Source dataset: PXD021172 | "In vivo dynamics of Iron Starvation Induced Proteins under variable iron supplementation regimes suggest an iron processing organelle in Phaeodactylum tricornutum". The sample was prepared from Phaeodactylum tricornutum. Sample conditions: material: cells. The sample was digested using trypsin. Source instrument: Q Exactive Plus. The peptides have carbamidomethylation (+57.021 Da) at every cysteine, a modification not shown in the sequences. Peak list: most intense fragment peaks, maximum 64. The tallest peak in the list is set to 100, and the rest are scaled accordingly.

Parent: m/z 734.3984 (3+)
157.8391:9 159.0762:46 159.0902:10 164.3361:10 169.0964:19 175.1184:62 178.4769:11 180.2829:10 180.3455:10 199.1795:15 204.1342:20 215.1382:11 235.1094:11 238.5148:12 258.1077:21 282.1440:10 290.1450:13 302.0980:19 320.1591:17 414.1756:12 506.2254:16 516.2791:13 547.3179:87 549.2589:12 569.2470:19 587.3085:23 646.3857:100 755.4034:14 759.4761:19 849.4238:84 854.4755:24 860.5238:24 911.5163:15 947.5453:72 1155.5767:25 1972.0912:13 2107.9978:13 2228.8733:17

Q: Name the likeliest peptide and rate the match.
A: APTVFAPAVADDVSTLVSTALR, 0.99

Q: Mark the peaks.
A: 646.3857 = y6, 547.3179 = y5, 947.5453 = y9, 175.1184 = y1, 1155.5767 = b12, 860.5238 = y8, 854.4755 = b9, 587.3085 = b6, 302.0980 = ADD internal, 759.4761 = y7, 169.0964 = b2, 755.4034 = b8, 516.2791 = b5, 215.1382 = TL internal

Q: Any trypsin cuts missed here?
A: No missed sites.